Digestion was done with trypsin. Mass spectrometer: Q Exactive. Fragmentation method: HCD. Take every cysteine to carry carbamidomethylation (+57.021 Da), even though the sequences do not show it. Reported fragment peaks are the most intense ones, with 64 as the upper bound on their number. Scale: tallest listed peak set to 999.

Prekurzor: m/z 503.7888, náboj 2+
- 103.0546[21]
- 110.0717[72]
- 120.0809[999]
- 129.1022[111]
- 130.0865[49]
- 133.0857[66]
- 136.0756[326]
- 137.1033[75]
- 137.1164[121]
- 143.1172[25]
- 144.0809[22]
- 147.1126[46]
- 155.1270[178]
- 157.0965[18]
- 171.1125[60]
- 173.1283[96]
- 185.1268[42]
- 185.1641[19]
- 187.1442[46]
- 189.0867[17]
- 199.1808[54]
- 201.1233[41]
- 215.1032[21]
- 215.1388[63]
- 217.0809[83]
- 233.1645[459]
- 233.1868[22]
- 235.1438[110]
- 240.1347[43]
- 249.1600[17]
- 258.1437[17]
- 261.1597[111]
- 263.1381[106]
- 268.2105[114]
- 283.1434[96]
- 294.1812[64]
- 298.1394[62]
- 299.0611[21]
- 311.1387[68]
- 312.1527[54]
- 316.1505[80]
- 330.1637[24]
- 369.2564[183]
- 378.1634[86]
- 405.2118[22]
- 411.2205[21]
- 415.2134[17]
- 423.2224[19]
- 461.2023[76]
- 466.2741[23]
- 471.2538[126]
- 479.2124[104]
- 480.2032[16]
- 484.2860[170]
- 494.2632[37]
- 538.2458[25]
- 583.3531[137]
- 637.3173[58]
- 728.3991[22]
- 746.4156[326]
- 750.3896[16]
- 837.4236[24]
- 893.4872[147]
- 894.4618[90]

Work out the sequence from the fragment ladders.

The precursor at m/z 503.7888, charge 2+, has a neutral mass of 1005.563 Da.

y ladder, read from the C-terminal end, beginning with water plus a proton (19.018):
y1 155.1270: +136.1092 = K(+8.01)
y2 268.2105: +113.0835 = L/I
y3 369.2564: +101.0459 = T
y4 484.2860: +115.0296 = D
y5 583.3531: +99.0671 = V
y6 746.4156: +163.0625 = Y
y7 893.4872: +147.0716 = F
Delta (MH+ - last y): 113.08 = L/I

The peptide IFYVDTLK[Label:13C(6)15N(2)] is the match, with a theoretical mass of 1005.563 Da. The ladders do not distinguish L from I.

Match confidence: high
Ion assignments: 120.0809 imm F, 233.1645 a2, 746.4156 y6, 136.0756 imm Y, 369.2564 y3, 155.1270 y1, 484.2860 y4, 893.4872 y7, 583.3531 y5, 137.1164 y1-H2O, 268.2105 y2, 261.1597 b2, 235.1438 internal-YV-CO, 263.1381 internal-YV, 479.2124 internal-YVDT, 283.1434 internal-FY-CO, 378.1634 internal-YVD, 217.0809 internal-DT, 316.1505 internal-VDT, 311.1387 internal-FY, 215.1388 internal-TL, 298.1394 internal-VDT-H2O, 312.1527 internal-DTL-H2O, 187.1442 internal-TL-CO, 330.1637 internal-DTL, 466.2741 y4-H2O, 728.3991 y6-H2O, 215.1032 internal-VD, 189.0867 internal-DT-CO